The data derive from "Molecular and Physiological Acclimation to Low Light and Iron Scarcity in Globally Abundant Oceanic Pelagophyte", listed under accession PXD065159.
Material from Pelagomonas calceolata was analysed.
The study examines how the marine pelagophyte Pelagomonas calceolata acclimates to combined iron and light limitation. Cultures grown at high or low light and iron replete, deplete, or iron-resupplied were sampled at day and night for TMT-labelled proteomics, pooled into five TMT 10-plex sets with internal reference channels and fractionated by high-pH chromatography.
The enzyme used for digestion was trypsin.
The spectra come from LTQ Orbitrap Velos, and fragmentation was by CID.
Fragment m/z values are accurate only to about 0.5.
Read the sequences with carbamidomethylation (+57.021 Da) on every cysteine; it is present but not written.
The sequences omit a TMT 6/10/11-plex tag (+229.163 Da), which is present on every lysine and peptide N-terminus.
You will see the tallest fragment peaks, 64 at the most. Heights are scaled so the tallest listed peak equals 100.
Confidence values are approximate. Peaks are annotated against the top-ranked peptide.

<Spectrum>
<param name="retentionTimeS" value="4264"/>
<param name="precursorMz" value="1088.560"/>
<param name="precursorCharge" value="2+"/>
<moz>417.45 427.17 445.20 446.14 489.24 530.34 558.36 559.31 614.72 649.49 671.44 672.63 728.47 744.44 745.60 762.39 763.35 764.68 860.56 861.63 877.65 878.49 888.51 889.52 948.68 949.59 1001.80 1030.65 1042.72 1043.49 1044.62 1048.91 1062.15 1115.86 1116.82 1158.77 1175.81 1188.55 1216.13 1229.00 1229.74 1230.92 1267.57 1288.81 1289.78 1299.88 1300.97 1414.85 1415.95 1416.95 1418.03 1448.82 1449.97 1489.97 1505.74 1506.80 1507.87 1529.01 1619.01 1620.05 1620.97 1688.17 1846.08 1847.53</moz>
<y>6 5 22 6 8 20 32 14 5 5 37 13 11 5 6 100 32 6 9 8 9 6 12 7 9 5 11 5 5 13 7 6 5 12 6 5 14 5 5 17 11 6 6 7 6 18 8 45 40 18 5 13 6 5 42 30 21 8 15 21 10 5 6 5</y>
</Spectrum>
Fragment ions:
417.45  a2
427.17  b2-18
445.20  b2
446.14  b2 isotope
489.24  y3
530.34  a3
558.36  b3
559.31  b3 isotope
649.49  y4
671.44  b4
672.63  b4 isotope
728.47  b5
745.60  y5-17
762.39  y5
763.35  y5 isotope
860.56  a6 or y6-17
877.65  y6
878.49  y6 isotope
888.51  b6
889.52  b6 isotope
948.68  y7
949.59  y7 isotope
1001.80  b7
1043.49  y8-18
1115.86  b8
1116.82  b8 isotope
1158.77  y9-17
1175.81  y9
1229.00  b9
1288.81  y10
1289.78  y10 isotope
1299.88  b10
1300.97  b10 isotope
1414.85  b11
1415.95  b11 isotope
1448.82  y11
1449.97  y11 isotope
1505.74  y12
1506.80  y12 isotope
1619.01  y13
1688.17  b13
Candidates, best first:
- TNIIGCLNLADLCWQR	99%
Formula: C91[13C]4H155N26[15N]O27S2 | Calculated mass: 2175.1132 Da | Bonds covered: 12 of 15 | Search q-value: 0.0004 | Protein: RmlD-like substrate binding domain-containing protein (PCAL00307_LOCUS3268, A0A7S3ZMC1) | Location: 84-99 | Neutral mass: 2175.105 Da | Order taken from the database: T1-N2, W14-R16